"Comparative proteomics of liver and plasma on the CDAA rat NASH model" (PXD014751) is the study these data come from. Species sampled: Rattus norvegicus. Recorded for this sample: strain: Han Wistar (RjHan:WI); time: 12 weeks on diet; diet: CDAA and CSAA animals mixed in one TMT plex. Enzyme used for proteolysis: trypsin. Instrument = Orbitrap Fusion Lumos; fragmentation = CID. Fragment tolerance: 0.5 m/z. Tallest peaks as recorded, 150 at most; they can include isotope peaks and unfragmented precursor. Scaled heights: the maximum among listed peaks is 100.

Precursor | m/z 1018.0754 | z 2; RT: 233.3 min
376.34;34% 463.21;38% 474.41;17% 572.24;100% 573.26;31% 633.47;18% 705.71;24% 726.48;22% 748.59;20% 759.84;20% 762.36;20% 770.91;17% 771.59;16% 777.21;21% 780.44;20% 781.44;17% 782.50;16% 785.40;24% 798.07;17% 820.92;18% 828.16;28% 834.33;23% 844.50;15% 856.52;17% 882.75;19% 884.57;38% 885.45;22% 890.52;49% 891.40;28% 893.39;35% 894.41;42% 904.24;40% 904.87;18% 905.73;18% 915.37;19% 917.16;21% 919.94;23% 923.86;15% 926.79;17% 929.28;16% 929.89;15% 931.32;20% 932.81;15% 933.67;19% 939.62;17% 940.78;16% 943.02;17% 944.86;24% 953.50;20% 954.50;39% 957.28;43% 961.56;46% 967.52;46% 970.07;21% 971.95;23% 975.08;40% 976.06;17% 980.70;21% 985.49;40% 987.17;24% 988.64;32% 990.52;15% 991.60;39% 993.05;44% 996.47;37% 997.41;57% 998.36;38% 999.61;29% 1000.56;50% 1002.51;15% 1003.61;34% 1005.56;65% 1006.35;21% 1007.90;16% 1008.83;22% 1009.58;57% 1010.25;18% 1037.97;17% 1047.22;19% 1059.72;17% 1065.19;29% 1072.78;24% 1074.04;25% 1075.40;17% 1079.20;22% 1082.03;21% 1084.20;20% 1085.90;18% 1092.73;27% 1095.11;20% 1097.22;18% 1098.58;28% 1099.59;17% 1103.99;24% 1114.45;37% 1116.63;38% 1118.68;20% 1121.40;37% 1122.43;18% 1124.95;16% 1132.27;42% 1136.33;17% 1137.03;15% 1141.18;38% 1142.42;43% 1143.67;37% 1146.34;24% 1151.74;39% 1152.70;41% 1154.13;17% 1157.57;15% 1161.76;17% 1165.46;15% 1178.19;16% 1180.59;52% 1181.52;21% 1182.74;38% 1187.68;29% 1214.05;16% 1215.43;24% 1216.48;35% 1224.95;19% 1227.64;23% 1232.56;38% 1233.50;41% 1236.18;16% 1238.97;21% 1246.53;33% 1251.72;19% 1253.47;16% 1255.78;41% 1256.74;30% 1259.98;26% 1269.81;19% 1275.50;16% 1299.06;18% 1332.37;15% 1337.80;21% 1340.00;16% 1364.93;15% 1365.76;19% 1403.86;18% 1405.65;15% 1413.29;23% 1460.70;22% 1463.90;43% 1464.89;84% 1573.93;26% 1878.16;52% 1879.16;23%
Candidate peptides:
#1 (+229.16)-GLGDVNVEELFGISK(+229.16) (very strong, 99%)
Mods: a TMT 6/10/11-plex tag on the N-terminus and a TMT 6/10/11-plex tag on K15 | Elemental formula: C86[13C]8H153N19[15N]2O28 | Monoisotopic mass: 2034.1403 Da | Matched intensity: 13% | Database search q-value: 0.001 | From protein: Phosphoenolpyruvate carboxykinase, cytosolic [GTP] (Pck1, P07379) | Protein positions: 568-582 | Protein's organism: Rattus norvegicus
Fragment ions: y1 376.34 | y2 463.21 | y4 633.47 | y5 780.44 | y6 893.39 | y8 1151.74 | y10 1364.93 | y11 1463.90 | b4 572.24 | b6 785.40 | b7 884.57 | b10 1255.78 | b4 isotope 573.26 | b7 isotope 885.45 | b10 isotope 1256.74